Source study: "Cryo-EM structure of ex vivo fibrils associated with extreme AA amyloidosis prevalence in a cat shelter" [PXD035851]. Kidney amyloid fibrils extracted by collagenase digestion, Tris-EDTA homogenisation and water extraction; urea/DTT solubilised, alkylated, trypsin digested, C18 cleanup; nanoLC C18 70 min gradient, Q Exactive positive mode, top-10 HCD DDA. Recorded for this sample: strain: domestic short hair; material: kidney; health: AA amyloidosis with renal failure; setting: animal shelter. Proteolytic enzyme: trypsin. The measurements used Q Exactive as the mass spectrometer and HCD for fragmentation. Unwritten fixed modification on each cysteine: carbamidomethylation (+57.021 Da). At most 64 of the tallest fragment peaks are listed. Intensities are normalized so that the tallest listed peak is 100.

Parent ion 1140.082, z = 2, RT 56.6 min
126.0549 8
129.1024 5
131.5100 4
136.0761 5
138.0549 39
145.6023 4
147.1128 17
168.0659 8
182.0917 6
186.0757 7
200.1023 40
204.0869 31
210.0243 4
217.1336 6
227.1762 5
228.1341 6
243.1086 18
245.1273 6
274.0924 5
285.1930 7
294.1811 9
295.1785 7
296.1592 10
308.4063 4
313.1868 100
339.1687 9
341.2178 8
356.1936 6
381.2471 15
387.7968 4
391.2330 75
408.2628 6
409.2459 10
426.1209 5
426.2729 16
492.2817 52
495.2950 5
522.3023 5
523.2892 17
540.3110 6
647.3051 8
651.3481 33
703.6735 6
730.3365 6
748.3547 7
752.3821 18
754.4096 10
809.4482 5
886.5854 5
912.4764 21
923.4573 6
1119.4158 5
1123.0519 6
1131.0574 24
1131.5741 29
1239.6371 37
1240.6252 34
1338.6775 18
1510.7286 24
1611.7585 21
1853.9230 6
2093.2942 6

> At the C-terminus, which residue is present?
Lysine, K.

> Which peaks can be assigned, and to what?
147.1128 y1, 294.1811 y2, 391.2330 y3, 492.2817 y4, 754.4096 y6, 912.4764 y8, 1239.6371 y11, 1338.6775 y12, 1510.7286 y14, 1611.7585 y15, 200.1023 b2, 313.1868 b3, 426.2729 b4, 540.3110 b5, 129.1024 y1-H2O, 182.0917 b2-H2O, 295.1785 b3-H2O, 296.1592 b3-NH3, 408.2628 b4-H2O, 409.2459 b4-NH3, 522.3023 b5-H2O, 523.2892 b5-NH3, 651.3481 b6-NH3, 752.3821 b7-NH3, 923.4573 b9-H2O, 285.1930 a3, 1131.0574 parent-H2O^2, 1131.5741 parent-NH3^2, 217.1336 int PF-CO, 227.1762 int LL, 228.1341 int LN, 243.1086 int NQ, 245.1273 int PF, 341.2178 int LLN, 356.1936 int LNQ, 647.3051 int PEGTYV, 136.0761 immonium Y

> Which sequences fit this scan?
QALLNQTGDVTPEGTYVTPFK [99%]